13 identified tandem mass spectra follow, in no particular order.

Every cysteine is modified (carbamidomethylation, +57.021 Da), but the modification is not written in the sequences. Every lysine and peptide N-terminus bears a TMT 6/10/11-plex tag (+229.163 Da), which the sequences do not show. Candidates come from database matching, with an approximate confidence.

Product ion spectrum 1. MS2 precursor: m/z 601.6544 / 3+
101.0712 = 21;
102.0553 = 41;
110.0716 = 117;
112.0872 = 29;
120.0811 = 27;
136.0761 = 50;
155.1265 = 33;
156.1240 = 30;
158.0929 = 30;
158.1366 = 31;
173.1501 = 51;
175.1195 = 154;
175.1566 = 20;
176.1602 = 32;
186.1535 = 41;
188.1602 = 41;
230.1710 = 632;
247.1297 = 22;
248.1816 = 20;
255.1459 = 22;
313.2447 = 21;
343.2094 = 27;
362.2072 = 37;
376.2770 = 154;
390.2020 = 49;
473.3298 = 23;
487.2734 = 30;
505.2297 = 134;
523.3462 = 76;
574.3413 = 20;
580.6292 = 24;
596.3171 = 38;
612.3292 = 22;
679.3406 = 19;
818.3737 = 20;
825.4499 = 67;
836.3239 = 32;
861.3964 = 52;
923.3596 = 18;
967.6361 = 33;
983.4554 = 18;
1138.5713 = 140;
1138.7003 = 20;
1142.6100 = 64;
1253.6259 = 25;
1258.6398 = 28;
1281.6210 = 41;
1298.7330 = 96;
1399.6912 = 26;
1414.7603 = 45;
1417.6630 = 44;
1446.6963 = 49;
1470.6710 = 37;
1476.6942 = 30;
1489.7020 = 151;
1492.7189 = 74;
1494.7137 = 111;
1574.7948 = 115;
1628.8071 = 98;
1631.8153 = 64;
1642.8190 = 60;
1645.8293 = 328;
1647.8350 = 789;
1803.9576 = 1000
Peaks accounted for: y1 at 376.2770; y2 at 523.3462; y4 at 967.6361; y6 at 1138.7003; y7 at 1298.7330; b1 at 390.2020; b2 at 505.2297; b5 at 836.3239; b6 at 923.3596; a1 at 362.2072; imm F at 120.0811; intact tag at 230.1710
Likeliest peptide: CDCGNSKFK
Certainty: 90%
Next best: n/a
Theoretical neutral mass: 1801.9424 Da

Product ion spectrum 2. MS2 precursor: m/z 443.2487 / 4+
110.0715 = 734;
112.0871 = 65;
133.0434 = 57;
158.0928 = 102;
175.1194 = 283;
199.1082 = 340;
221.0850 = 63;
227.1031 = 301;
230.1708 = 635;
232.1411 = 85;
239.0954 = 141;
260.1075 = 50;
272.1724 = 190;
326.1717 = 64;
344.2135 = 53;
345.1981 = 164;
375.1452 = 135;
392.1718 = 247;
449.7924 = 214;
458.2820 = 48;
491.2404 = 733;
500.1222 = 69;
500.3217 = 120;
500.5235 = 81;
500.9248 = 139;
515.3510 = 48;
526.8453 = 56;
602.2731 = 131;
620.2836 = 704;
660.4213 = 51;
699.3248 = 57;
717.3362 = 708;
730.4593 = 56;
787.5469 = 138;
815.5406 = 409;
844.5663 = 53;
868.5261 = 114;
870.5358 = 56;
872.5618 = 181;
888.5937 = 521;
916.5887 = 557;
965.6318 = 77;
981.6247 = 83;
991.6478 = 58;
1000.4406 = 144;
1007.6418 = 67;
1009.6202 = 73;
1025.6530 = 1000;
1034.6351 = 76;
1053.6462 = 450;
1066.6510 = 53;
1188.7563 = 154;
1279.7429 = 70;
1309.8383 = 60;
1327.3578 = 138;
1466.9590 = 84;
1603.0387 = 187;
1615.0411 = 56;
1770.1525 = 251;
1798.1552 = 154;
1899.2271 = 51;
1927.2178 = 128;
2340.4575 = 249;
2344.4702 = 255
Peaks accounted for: y1 at 175.1194; y2 at 232.1411; y3 at 392.1718; y4 at 491.2404; y5 at 620.2836; y6 at 717.3362; b1 at 345.1981; b2 at 458.2820; b3 at 815.5406; b4 at 916.5887; b5 at 1053.6462; b7 at 1279.7429; y1-NH3 at 158.0928; y3-NH3 at 375.1452; y5-H2O at 602.2731; y6-H2O at 699.3248; b4-H2O^2+ at 449.7924; a3 at 787.5469; a4 at 888.5937; a5 at 1025.6530; PE-CO internal at 199.1082; PE internal at 227.1031; VC internal at 260.1075; PEV internal at 326.1717; imm H at 110.0715; imm R-NH3 at 112.0871; imm C(cam) at 133.0434; intact tag at 230.1708
Likeliest peptide: DLKTHPEVCGR
Certainty: 99%
Next best: n/a
Theoretical neutral mass: 1768.9660 Da

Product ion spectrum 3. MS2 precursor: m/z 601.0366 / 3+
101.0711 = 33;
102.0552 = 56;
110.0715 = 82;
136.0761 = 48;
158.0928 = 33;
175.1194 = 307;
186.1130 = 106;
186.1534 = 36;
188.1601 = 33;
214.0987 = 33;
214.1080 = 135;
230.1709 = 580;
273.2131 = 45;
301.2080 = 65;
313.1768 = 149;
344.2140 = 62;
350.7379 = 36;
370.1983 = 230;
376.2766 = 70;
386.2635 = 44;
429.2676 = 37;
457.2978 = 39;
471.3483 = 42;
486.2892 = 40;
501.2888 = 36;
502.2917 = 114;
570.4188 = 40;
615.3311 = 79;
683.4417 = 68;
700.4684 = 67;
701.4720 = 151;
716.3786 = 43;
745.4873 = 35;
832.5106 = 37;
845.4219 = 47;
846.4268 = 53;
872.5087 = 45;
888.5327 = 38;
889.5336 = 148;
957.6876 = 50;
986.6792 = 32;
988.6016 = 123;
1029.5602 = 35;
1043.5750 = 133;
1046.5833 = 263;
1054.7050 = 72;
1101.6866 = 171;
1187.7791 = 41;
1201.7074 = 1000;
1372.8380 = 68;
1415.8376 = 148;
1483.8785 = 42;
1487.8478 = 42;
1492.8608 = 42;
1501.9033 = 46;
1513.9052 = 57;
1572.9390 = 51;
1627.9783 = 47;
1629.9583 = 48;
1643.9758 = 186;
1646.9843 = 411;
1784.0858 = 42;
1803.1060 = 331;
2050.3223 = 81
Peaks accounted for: y1 at 175.1194; y10 at 1372.8380; b1 at 301.2080; b2 at 429.2676; b3 at 486.2892; b4 at 615.3311; b5 at 716.3786; b6 at 845.4219; b10 at 1513.9052; y1-NH3 at 158.0928; y11-NH3 at 1483.8785; a1 at 273.2131; imm Q at 101.0711; imm E at 102.0552; intact tag at 230.1709
Likeliest peptide: AQGETEVLKVIR
Certainty: 90%
Next best: n/a
Theoretical neutral mass: 1800.0875 Da

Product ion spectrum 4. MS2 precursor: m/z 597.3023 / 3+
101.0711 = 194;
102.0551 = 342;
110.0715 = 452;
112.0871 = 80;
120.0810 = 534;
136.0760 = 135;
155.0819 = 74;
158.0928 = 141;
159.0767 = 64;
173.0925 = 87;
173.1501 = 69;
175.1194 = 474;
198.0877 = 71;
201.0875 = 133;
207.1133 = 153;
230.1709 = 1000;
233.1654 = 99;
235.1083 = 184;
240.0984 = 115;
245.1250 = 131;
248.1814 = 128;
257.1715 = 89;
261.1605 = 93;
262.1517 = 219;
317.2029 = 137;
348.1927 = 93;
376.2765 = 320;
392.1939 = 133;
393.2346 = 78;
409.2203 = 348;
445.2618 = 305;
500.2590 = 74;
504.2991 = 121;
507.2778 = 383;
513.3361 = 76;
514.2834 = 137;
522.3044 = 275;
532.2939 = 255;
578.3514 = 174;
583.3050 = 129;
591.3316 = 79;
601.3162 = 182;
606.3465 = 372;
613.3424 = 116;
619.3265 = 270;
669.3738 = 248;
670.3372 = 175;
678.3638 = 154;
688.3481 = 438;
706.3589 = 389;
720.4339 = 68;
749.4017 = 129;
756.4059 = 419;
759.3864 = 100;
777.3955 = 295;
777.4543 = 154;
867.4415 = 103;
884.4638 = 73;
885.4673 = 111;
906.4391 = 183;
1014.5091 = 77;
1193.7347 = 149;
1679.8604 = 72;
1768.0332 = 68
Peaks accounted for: y1 at 175.1194; y2 at 262.1517; y3 at 409.2203; y4 at 522.3044; y5 at 669.3738; y6 at 756.4059; y7 at 884.4638; b1 at 317.2029; b2 at 445.2618; b3 at 532.2939; b4 at 619.3265; b5 at 706.3589; b6 at 777.3955; b7 at 906.4391; y1-NH3 at 158.0928; y2-NH3 at 245.1250; y3-NH3 at 392.1939; y7-NH3 at 867.4415; b3-H2O at 514.2834; b4-H2O at 601.3162; b5-H2O at 688.3481; b6-H2O at 759.3864; a3 at 504.2991; a4 at 591.3316; a5 at 678.3638; a6 at 749.4017; SA internal at 159.0767; AE-CO internal at 173.0925; AE internal at 201.0875; SF-CO internal at 207.1133; FL-CO internal at 233.1654; SF internal at 235.1083; FL internal at 261.1605; SFL internal at 348.1927; imm Q at 101.0711; imm E at 102.0551; imm R-NH3 at 112.0871; imm F at 120.0810; intact tag at 230.1709
Likeliest peptide: SQSSSAEQSFLFSR
Certainty: 99%
Next best: n/a
Theoretical neutral mass: 1788.8845 Da

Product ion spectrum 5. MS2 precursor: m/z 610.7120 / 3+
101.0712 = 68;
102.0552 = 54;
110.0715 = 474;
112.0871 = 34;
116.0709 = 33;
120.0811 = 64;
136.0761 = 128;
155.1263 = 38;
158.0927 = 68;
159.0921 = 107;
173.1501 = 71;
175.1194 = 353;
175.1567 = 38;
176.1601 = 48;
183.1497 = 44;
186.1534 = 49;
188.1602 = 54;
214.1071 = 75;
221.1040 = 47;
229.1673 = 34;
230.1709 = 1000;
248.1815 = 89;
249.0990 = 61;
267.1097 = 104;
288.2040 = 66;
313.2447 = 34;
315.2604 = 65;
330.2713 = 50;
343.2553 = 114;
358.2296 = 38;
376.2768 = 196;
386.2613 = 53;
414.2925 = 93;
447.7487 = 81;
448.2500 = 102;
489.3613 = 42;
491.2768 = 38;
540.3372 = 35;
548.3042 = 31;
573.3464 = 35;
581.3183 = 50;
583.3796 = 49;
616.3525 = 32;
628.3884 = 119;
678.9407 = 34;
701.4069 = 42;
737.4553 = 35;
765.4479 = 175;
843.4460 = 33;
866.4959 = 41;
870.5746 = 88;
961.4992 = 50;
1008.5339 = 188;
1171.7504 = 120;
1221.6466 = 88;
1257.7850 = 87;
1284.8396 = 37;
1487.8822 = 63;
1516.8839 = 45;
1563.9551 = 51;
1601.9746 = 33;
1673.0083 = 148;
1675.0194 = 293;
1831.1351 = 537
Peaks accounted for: y1 at 175.1194; y9 at 1257.7850; y11 at 1487.8822; b1 at 343.2553; b3 at 573.3464; b4 at 701.4069; b6 at 1171.7504; b7 at 1284.8396; y1-NH3 at 158.0927; a1 at 315.2604; imm Q at 101.0712; imm E at 102.0552; imm R-NH3 at 112.0871; intact tag at 230.1709
Likeliest peptide: LTEQIKIAQTAR
Certainty: 85%
Next best: other (confidence 15%)
Theoretical neutral mass: 1829.1140 Da

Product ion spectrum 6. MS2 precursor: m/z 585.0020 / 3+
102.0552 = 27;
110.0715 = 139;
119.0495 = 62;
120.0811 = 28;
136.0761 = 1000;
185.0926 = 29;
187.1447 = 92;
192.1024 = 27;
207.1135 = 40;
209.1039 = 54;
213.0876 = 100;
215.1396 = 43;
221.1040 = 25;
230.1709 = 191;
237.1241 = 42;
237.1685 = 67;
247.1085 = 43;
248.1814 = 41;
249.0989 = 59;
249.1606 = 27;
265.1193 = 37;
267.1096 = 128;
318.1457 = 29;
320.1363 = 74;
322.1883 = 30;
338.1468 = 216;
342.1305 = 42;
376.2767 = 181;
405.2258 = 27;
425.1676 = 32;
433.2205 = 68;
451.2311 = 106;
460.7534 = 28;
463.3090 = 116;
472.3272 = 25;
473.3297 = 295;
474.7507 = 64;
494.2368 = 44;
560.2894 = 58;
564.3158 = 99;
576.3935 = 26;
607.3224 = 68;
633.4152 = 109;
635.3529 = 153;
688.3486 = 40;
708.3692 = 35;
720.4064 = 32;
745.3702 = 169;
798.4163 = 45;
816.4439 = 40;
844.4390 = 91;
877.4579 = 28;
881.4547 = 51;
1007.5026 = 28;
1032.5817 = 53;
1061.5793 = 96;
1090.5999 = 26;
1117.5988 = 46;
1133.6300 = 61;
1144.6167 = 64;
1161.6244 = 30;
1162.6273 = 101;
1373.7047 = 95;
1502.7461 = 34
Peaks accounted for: y1 at 376.2767; y2 at 463.3090; y3 at 576.3935; y4 at 633.4152; b3 at 560.2894; b4 at 688.3486; b5 at 745.3702; b6 at 844.4390; b7 at 1007.5026; a6 at 816.4439; imm Y at 136.0761; intact tag at 230.1709
Likeliest peptide: NTDQGVYLGLSK
Certainty: 99%
Next best: n/a
Theoretical neutral mass: 1751.9823 Da

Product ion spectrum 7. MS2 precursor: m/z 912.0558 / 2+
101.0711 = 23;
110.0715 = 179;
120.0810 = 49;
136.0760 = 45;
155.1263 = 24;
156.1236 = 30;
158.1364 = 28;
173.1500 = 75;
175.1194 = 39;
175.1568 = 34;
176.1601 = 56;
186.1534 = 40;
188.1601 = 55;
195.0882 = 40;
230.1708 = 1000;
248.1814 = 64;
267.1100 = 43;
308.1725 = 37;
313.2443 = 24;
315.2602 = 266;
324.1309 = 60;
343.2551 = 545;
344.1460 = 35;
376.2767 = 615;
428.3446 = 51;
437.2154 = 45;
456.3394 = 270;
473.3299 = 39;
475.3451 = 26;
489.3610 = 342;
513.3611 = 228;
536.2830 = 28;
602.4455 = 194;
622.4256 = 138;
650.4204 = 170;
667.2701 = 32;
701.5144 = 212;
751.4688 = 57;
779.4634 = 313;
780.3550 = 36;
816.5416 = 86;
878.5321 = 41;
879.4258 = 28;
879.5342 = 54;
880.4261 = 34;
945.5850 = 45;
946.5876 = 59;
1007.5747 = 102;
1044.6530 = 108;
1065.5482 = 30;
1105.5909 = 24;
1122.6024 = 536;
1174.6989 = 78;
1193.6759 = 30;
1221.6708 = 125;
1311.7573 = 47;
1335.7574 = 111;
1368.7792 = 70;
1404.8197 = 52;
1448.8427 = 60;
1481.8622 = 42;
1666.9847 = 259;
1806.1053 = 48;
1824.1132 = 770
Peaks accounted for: y1 at 376.2767; y2 at 489.3610; y3 at 602.4455; y4 at 701.5144; y5 at 816.5416; y6 at 945.5850; y7 at 1044.6530; b1 at 343.2551; b2 at 456.3394; b3 at 513.3611; b4 at 650.4204; b5 at 779.4634; b6 at 878.5321; b7 at 1007.5747; b8 at 1122.6024; b9 at 1221.6708; a1 at 315.2602; a2 at 428.3446; a4 at 622.4256; a5 at 751.4688; a9 at 1193.6759; GH internal at 195.0882; HE internal at 267.1100; LGH internal at 308.1725; GHE internal at 324.1309; VED internal at 344.1460; LGHE internal at 437.2154; imm H at 110.0715; intact tag at 230.1708
Likeliest peptide: LLGHEVEDVIIK
Certainty: 99%
Next best: n/a
Theoretical neutral mass: 1822.0970 Da

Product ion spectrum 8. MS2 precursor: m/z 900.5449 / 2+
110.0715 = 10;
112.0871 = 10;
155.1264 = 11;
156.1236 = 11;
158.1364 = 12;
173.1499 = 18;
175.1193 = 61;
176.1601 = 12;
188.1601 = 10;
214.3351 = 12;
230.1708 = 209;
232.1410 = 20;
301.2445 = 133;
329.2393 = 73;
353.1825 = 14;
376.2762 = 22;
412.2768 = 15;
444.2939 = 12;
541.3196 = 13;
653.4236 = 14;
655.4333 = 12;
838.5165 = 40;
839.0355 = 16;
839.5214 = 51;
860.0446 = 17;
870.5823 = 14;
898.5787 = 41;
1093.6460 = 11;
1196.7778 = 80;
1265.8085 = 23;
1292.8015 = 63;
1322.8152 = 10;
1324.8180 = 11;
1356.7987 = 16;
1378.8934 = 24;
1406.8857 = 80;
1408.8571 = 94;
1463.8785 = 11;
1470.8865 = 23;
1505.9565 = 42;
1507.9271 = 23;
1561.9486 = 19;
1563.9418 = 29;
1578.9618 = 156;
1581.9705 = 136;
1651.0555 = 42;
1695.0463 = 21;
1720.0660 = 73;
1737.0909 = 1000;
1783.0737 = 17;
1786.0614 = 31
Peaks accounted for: y1 at 175.1193; y2 at 232.1410; y4 at 444.2939; y8 at 838.5165; y10 at 1324.8180; b1 at 329.2393; b8 at 1356.7987; b2-CH4SO at 412.2768; b3-CH4SO at 541.3196; b4-CH4SO at 898.5787; b8-CH4SO at 1292.8015; a1 at 301.2445; imm R-NH3 at 112.0871; intact tag at 230.1708
Likeliest peptide: VM(ox)EKPSPLLVGR
Certainty: 90%
Next best: n/a
Theoretical neutral mass: 1799.0745 Da

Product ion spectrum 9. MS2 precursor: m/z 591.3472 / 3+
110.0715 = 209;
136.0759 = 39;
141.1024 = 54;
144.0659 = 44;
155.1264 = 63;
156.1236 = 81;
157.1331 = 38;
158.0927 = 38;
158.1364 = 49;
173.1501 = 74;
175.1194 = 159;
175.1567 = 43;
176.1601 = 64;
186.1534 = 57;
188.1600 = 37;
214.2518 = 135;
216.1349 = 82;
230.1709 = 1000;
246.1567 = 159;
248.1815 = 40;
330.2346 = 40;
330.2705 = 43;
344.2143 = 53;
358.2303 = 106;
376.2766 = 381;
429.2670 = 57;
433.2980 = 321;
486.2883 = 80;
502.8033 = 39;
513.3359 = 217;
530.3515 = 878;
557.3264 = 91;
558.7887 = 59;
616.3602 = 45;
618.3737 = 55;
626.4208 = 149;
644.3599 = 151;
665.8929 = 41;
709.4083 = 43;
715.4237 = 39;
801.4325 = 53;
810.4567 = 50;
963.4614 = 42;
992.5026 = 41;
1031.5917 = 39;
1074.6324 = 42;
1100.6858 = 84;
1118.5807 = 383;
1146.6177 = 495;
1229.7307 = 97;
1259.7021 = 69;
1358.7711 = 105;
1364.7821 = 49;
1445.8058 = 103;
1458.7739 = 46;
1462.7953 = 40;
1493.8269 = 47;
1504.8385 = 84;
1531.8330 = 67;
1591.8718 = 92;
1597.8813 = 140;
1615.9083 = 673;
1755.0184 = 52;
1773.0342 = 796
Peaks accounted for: y1 at 376.2766; y2 at 513.3359; y3 at 626.4208; b1 at 344.2143; b5 at 1031.5917; b6 at 1146.6177; b7 at 1259.7021; imm H at 110.0715; intact tag at 230.1709
Likeliest peptide: NKSNEDLHK
Certainty: 99%
Next best: n/a
Theoretical neutral mass: 1771.0197 Da

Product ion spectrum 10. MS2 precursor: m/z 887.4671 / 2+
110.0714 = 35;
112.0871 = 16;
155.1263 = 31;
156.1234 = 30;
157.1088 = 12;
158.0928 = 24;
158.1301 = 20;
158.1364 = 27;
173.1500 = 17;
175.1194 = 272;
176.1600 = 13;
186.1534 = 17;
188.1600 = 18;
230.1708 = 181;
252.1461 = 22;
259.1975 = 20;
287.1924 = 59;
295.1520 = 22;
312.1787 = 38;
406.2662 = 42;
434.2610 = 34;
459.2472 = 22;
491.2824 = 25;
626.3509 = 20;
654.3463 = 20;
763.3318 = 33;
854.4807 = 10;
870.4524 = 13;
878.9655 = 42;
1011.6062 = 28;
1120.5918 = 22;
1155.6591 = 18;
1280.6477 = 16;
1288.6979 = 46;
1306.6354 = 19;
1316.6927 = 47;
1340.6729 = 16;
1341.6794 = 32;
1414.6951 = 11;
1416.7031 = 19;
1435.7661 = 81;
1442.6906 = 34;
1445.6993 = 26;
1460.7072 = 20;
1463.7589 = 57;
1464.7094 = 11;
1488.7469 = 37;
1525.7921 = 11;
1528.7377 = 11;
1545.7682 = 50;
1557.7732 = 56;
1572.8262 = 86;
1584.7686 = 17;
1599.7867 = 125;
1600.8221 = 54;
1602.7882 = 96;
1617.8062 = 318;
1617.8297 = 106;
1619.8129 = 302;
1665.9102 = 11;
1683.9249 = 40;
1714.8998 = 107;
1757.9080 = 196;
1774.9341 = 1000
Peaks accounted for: y1 at 175.1194; y2 at 312.1787; y3 at 459.2472; y6 at 763.3318; y7 at 1120.5918; y9 at 1340.6729; b1 at 287.1924; b2 at 434.2610; b3 at 491.2824; b4 at 654.3463; b5 at 1011.6062; b7 at 1155.6591; y1-H2O at 157.1088; y1-NH3 at 158.0928; y2-NH3 at 295.1520; a1 at 259.1975; a2 at 406.2662; a4 at 626.3509; imm H at 110.0714; imm R-NH3 at 112.0871; intact tag at 230.1708
Likeliest peptide: GFGYKGSCFHR
Certainty: 99%
Next best: n/a
Theoretical neutral mass: 1772.9186 Da

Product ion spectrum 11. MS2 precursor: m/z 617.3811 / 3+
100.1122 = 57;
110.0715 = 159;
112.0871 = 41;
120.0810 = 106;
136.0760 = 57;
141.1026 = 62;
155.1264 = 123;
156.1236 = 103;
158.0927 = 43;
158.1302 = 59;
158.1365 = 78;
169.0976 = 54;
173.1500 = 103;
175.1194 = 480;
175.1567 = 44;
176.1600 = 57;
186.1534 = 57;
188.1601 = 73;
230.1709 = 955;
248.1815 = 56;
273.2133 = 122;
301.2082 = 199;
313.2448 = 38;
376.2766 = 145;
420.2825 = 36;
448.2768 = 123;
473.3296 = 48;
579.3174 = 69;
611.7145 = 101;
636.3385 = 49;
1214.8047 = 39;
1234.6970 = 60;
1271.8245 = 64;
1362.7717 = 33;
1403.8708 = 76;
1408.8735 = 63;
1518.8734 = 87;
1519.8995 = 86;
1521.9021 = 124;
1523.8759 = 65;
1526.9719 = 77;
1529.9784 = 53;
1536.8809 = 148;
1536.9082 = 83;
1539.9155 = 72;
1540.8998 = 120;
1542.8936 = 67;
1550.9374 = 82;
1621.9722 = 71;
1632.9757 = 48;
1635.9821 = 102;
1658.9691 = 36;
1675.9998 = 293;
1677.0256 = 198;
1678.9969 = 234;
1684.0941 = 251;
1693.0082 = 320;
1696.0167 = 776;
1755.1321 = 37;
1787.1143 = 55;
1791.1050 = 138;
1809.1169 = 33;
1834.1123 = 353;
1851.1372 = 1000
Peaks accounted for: y1 at 175.1194; y6 at 1214.8047; y7 at 1271.8245; b1 at 301.2082; b2 at 448.2768; b3 at 579.3174; b4 at 636.3385; y1-NH3 at 158.0927; a1 at 273.2133; a2 at 420.2825; imm R-NH3 at 112.0871; imm F at 120.0810; intact tag at 230.1709
Likeliest peptide: AFMGPLKKDR
Certainty: 99%
Next best: n/a
Theoretical neutral mass: 1849.1216 Da

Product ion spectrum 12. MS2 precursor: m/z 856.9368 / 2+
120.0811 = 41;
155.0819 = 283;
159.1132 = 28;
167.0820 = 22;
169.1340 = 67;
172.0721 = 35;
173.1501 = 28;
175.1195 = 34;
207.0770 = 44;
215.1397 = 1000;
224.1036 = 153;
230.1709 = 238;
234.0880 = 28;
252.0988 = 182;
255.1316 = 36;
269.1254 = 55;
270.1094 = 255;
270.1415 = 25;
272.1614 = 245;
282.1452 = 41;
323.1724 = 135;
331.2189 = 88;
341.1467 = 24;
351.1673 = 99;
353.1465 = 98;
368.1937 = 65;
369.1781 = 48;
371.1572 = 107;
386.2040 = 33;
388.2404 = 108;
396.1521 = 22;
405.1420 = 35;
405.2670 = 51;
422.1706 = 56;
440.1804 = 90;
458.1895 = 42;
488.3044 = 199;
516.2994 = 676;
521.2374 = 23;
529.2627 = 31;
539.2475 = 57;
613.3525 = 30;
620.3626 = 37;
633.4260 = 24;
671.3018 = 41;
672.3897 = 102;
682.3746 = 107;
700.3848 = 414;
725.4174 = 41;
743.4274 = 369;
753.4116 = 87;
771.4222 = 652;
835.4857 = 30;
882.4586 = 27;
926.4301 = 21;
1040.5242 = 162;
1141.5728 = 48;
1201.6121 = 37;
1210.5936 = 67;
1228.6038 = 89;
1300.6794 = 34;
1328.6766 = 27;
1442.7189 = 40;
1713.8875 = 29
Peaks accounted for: y2 at 215.1397; y3 at 272.1614; y4 at 386.2040; b1 at 331.2189; b2 at 388.2404; b3 at 516.2994; b4 at 613.3525; b5 at 700.3848; b6 at 771.4222; b9 at 1040.5242; b10 at 1141.5728; b11 at 1228.6038; y4-H2O at 368.1937; y4-NH3 at 369.1781; b5-H2O at 682.3746; b6-H2O at 753.4116; b11-H2O at 1210.5936; a3 at 488.3044; a5 at 672.3897; a6 at 743.4274; PG internal at 155.0819; NG internal at 172.0721; NGP internal at 269.1254; PGD internal at 270.1094; APGD internal at 341.1467; PGDT internal at 371.1572; PGDTS internal at 458.1895; intact tag at 230.1709
Likeliest peptide: TGQPSAPGDTSVNGPV
Certainty: 99%
Next best: n/a
Theoretical neutral mass: 1711.8580 Da

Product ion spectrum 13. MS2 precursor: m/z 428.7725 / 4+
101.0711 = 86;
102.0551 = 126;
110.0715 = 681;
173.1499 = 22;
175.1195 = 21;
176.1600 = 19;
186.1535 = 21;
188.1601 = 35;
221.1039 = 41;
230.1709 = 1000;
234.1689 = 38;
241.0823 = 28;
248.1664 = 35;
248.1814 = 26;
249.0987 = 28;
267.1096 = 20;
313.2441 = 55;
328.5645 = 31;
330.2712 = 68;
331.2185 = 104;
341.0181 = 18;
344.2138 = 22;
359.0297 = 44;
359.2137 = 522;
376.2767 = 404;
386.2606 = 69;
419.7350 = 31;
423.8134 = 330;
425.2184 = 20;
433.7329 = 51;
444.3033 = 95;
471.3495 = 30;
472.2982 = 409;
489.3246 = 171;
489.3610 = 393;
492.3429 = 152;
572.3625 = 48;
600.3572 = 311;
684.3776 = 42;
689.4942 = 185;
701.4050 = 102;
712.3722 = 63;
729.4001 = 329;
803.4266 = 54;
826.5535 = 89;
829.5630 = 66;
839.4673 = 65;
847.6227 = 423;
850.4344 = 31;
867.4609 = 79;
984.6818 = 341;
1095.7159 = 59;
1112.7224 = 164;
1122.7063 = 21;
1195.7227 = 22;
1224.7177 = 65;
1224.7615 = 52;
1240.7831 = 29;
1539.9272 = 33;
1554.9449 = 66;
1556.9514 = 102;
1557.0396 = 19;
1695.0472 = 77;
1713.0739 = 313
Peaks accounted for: y1 at 376.2767; y2 at 489.3610; y3^2+ at 423.8134; y4^2+ at 492.3429; y4^3+ at 328.5645; y5 at 1112.7224; y6 at 1240.7831; b1 at 359.2137; b2 at 472.2982; b3 at 600.3572; b4 at 729.4001; b5^2+ at 433.7329; y2-H2O at 471.3495; b4-NH3 at 712.3722; b5-NH3^2+ at 425.2184; a1 at 331.2185; a2 at 444.3033; a3 at 572.3625; a4 at 701.4050; EH-H2O internal at 249.0987; EH internal at 267.1096; imm Q at 101.0711; imm E at 102.0551; imm H at 110.0715; intact tag at 230.1709
Likeliest peptide: EIQEHKIK
Certainty: 99%
Next best: n/a
Theoretical neutral mass: 1711.0601 Da

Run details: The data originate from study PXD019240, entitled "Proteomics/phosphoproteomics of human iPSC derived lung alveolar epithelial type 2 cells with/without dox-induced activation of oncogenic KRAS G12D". The sample originates from Homo sapiens. Protease: trypsin. The peptides were measured on Q Exactive HF-X. Processing: isotope clusters collapsed and converted to charge 1; other peaks left as measured.